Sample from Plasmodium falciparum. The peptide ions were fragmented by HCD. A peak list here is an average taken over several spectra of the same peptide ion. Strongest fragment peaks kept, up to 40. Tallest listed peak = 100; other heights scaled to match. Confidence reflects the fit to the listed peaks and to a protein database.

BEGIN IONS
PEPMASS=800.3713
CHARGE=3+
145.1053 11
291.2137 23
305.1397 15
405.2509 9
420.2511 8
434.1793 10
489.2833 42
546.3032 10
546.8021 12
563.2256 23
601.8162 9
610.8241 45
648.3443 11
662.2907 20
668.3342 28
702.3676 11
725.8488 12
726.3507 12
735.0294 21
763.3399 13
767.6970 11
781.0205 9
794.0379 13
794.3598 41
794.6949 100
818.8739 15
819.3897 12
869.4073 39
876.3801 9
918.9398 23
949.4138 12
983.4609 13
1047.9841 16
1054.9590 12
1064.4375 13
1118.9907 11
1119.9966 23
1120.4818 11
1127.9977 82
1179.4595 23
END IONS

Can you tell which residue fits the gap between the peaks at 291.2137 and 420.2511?
The gap is 129.0374, which matches glutamate (E), residue mass 129.0426.

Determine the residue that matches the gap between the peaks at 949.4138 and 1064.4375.
The separation is 115.0237, consistent with aspartate (D) at residue mass 115.0269.

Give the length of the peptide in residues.
A total of 17 residues.

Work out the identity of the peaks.
291.2137 [y1], 420.2511 [y2], 648.3443 [y4], 489.2833 [y6^2+], 546.3032 [y7^2+], 610.8241 [y8^2+], 668.3342 [y9^2+], 725.8488 [y10^2+], 818.8739 [y12^2+], 869.4073 [y13^2+], 918.9398 [y14^2+], 983.4609 [y15^2+], 1047.9841 [y16^2+], 305.1397 [b1], 434.1793 [b2], 563.2256 [b3], 662.2907 [b4], 763.3399 [b5], 949.4138 [b7], 1064.4375 [b8], 1179.4595 [b9], 876.3801 [b13^2+], 1054.9590 [b16^2+], 601.8162 [y8-18^2+], 794.3598 [prec-18^3+], 794.6949 [prec-17^3+], 145.1053 [intact tag], 546.8021 [y7^2+ isotope], 726.3507 [y10^2+ isotope]

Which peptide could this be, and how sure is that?
[+144.1021]-C[+57.0215]EEVTGEDDENGK[+144.1021]NNEK[+144.1021], very strong, 99%

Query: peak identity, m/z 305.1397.
That peak, m/z 305.1397, is b1: the first residue (C), charge 1+.

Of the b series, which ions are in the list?
b1, b2, b3, b4, b5, b7, b8, b9, b13 and b16.

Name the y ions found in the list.
y1, y2, y4, y6, y7, y8, y9, y10, y12, y13, y14, y15 and y16.